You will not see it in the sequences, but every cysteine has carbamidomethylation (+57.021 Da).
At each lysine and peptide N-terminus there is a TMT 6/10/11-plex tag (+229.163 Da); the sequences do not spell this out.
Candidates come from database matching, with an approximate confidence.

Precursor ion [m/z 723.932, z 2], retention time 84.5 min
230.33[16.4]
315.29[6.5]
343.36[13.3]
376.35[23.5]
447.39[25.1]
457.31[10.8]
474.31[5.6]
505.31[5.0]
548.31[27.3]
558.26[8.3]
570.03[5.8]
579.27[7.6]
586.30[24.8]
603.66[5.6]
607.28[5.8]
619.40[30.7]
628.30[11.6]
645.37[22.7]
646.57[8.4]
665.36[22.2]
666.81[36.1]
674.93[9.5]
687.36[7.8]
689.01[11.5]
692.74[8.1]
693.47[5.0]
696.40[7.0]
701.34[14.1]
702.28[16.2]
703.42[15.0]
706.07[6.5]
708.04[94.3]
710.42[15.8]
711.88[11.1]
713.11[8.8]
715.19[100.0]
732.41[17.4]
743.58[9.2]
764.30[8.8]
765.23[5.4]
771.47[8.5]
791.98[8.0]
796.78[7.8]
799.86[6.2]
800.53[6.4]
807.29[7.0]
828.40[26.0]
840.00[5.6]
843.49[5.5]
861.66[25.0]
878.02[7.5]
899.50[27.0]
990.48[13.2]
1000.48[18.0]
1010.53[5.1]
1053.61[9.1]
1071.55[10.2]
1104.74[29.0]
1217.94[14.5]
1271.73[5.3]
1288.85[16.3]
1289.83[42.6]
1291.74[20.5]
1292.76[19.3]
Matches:
1. LNEELATAK, 99%
Share of listed intensity explained: 45%
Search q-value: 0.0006
From protein: Uncharacterized protein (PAPYR_306, A0ABQ8UX58)
Protein positions: 504-512
Protein's organism: Paratrimastix pyriformis
Neutral mass: 1445.849 Da
Order not fixed by the main ion series: none
Explained peaks:
376.35,y1
447.39,y2
548.31,y3
619.40,y4
732.41,y5
861.66,y6
990.48,y7
1104.74,y8
343.36,b1
457.31,b2
586.30,b3
828.40,b5
899.50,b6
1000.48,b7
1071.55,b8
843.49,y6-18
1053.61,b8-18
315.29,a1
558.26,a3
687.36,a4
800.53,a5
715.19,parent-18^2

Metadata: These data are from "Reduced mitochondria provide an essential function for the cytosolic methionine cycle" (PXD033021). organism=Paratrimastix pyriformis. Sample details: material: cells; tmt channels: differential centrifugation subcellular fractions (LOPIT). Digestion: trypsin. Instrument: Orbitrap Fusion (fragmentation by CID). Low-resolution MS/MS; allow 0.5 m/z on fragment masses.